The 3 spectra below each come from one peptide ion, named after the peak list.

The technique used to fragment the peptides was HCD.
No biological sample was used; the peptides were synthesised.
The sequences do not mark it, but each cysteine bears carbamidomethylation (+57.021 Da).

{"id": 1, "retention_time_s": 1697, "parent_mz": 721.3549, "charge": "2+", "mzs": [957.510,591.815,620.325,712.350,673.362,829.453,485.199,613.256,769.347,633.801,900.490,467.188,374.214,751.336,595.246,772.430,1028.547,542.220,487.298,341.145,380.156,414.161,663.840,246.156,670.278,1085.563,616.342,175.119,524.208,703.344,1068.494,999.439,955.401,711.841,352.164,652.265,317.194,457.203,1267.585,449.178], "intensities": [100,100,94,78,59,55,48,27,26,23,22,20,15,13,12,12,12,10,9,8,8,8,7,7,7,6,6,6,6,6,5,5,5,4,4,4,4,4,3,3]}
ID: DSGPGAGAGVGELGAAR 99%
Explained peaks: 175.119 y1, 246.156 y2, 317.194 y3, 374.214 y4, 487.298 y5, 616.342 y6, 673.362 y7, 772.430 y8, 829.453 y9, 900.490 y10, 957.510 y11, 1028.547 y12, 1085.563 y13, 591.815 y14++, 620.325 y15++, 663.840 y16++, 414.161 b5, 485.199 b6, 542.220 b7, 613.256 b8, 670.278 b9, 769.347 b10, 955.401 b12, 1068.494 b13, 1267.585 b16, 467.188 b6-H2O, 524.208 b7-H2O, 595.246 b8-H2O, 652.265 b9-H2O, 751.336 b10-H2O, 457.203 a6, 712.350 prec-H2O++

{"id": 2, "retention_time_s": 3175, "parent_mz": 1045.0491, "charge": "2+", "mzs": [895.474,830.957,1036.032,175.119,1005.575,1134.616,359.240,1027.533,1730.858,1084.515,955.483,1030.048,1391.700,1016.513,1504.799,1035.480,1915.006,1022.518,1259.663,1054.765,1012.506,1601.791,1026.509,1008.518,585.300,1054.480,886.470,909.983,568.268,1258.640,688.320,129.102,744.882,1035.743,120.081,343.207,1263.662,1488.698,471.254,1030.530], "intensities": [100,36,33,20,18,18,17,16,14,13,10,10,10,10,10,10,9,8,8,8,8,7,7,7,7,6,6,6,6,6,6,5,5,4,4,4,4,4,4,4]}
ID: GIEERIQEESGFLIEAIR 99%
Explained peaks: 175.119 y1, 359.240 y3, 1005.575 y9, 1134.616 y10, 1263.662 y11, 1391.700 y12, 1504.799 y13, 830.957 y14++, 895.474 y15++, 585.300 b5, 955.483 b8, 1084.515 b9, 688.320 b12++, 744.882 b13++, 1601.791 b14, 1730.858 b15, 1915.006 b17, 471.254 y4-NH3, 886.470 y15-H2O++, 568.268 b5-NH3, 1036.032 prec-H2O++, 120.081 imm. F

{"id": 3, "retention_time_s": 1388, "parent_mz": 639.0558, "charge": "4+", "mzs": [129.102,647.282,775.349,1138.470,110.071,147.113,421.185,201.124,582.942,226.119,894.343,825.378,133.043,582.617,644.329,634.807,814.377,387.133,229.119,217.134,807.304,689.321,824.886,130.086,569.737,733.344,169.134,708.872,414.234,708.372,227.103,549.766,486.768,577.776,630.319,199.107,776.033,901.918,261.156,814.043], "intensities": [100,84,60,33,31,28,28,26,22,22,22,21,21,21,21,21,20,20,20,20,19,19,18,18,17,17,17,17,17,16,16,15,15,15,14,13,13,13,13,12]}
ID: LDEHIRVHTGEKPFSCPECNK 99%
Explained peaks: 147.113 y1, 261.156 y2, 421.185 y3, 647.282 y5, 894.343 y7, 1138.470 y9, 569.737 y9++, 549.766 y18++++, 814.043 y20+++, 229.119 b2, 644.329 b11++, 708.372 b12++, 129.102 y1-H2O, 130.086 y1-NH3, 201.124 a2, 199.107 int(PE-CO), 227.103 int(PE), 387.133 int(CPE), 110.071 imm. H, 133.043 imm. C(cam), 708.872 b12++ isotope, 814.377 y20+++ isotope